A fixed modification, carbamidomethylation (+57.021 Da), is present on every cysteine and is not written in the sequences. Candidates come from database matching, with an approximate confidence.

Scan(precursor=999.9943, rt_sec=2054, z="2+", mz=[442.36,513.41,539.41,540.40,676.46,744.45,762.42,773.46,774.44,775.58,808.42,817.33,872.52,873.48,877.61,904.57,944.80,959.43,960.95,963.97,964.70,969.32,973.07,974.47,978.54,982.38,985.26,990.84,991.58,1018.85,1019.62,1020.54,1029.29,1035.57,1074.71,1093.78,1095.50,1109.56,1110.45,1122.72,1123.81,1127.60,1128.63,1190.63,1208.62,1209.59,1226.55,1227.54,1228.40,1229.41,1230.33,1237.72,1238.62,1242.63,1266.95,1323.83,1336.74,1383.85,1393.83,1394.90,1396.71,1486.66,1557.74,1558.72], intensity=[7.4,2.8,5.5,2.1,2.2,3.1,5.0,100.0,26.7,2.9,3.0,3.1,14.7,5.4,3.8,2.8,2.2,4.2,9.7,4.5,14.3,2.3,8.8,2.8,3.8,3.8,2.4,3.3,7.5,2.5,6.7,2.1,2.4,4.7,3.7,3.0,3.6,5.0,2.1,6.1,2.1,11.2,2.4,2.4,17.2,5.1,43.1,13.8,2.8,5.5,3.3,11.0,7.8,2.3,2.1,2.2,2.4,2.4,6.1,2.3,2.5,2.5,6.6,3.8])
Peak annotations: 442.36 (y(4)), 513.41 (y(5)), 676.46 (y(6)), 773.46 (y(7)), 872.52 (y(8)), 1035.57 (y(9)), 1122.72 (y(10)), 1237.72 (y(11)), 1336.74 (y(12)), 1393.83 (y(13)), 762.42 (b(7)), 1127.60 (b(10)), 1226.55 (b(11)), 1486.66 (b(13)), 1557.74 (b(14)), 744.45 (b(7)-H2O), 1109.56 (b(10)-H2O), 1208.62 (b(11)-H2O), 774.44 (y(7) 13C), 873.48 (y(8) 13C), 1110.45 (b(10)-H2O 13C), 1123.81 (y(10) 13C), 1128.63 (b(10) 13C), 1209.59 (b(11)-H2O 13C), 1227.54 (b(11) 13C), 1238.62 (y(11) 13C), 1394.90 (y(13) 13C), 1558.72 (b(14) 13C)
Best match: LSFEEGVDSYVPYAGPLR [99%]
Modified residues: none
Formula: C92H135N21O29
Calculated mass: 1997.9735 Da
Mass error: +0.3 ppm
Explained intensity: 69%
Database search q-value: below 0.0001
Observed mass: 1997.974 Da
Residues whose order the peaks leave open: L1-E5, G15-R18

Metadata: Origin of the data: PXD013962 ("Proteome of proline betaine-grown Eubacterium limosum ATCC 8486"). The specimen is from Eubacterium limosum. The sample: strain: ATCC 8486; material: cells; medium: defined medium with 50 mM proline betaine; treatment: growth substrate proline betaine. The protease used was trypsin. The mass spectrometer used for acquisition was Orbitrap Fusion. The fragment scans are low resolution (about ±0.5 m/z).